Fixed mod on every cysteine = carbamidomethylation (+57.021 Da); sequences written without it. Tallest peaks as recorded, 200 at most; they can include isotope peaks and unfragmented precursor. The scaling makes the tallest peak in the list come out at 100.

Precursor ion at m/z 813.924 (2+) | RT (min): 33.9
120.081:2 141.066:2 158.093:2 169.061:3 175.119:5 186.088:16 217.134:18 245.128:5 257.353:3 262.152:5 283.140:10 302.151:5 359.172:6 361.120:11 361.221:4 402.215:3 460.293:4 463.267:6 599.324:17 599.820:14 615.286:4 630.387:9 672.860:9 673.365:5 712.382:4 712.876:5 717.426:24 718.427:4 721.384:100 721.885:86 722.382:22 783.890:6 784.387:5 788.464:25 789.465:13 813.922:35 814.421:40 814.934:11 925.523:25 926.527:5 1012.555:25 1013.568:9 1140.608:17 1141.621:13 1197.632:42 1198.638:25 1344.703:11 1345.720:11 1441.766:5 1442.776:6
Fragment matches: Imm-F 120.081 | a2 158.093 | b2-NH3 169.061 | y1 175.119 | b2 186.088 | y2-NH3 245.128 | y2 262.152 | b3 283.140 | PFG internal 302.151 | NPF internal 359.172 | y3 361.221 | y4 460.293 | y9++ 463.267 | y13++ 599.324 | b7 615.286 | y6 630.387 | y14++ 672.860 | y14++ isotope 673.365 | y15-H2O++ 712.382 | y15-NH3++ 712.876 | y7 717.426 | y7 isotope 718.427 | y15++ 721.384 | y15++ isotope 721.885 | y15++ 2nd isotope 722.382 | y8 788.464 | y8 isotope 789.465 | p++ 813.922 | p++ isotope 814.421 | y9 925.523 | y9 isotope 926.527 | y10 1012.555 | y12 1140.608 | y12 isotope 1141.621 | y13 1197.632 | y13 isotope 1198.638 | y14 1344.703 | y15 1441.766 | y15 isotope 1442.776
Best match: ANPFGGASHASGIVVSR (confidence 0.90)
Modifications: none; Chemical formula: C70H111N23O22; Calculated mass: 1625.8274 Da; Bond coverage: 13 of 16; Source protein: Small ribosomal subunit protein uS12 (rps23, Q55A19); Position in protein: 38-54; Neutral mass: 1625.833 Da; Residues whose order the peaks leave open: A1-N2, G6-A7, G12-I13

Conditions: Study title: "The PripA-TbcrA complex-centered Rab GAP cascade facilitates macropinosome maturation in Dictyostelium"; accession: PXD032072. Organism: Dictyostelium discoideum. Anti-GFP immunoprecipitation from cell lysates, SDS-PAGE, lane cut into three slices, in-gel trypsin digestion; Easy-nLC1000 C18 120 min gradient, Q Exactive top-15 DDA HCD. Enzymatic digestion was performed using trypsin. These are HCD spectra acquired on Q Exactive.